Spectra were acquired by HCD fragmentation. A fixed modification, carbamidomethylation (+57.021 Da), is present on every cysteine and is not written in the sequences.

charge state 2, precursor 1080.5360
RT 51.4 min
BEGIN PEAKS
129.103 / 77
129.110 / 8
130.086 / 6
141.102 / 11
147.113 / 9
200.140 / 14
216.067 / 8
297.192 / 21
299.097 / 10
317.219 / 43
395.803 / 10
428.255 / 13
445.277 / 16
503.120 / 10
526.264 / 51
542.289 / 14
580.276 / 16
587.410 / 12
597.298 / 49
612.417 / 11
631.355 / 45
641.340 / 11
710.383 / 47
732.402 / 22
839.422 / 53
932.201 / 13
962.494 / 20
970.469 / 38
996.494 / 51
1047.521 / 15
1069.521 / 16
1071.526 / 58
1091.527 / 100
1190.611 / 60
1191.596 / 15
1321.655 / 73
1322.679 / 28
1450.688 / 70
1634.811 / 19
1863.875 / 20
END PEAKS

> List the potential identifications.
PAKNDALEMVEETTWQGLK
Reliability: firm

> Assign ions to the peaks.
mz,ion
129.103,y1-H2O
130.086,y1-NH3
141.102,a2
147.113,y1
200.140,int. AK
297.192,b3
317.219,y3
428.255,y4-NH3
445.277,y4
526.264,b5
580.276,b6-NH3
597.298,b6
631.355,y5
710.383,b7
732.402,y6
839.422,b8
962.494,y8
970.469,b9
996.494,y17^2
1069.521,b10
1071.526,precursor-H2O^2
1091.527,y9
1190.611,y10
1321.655,y11
1450.688,y12
1634.811,y14
1863.875,y16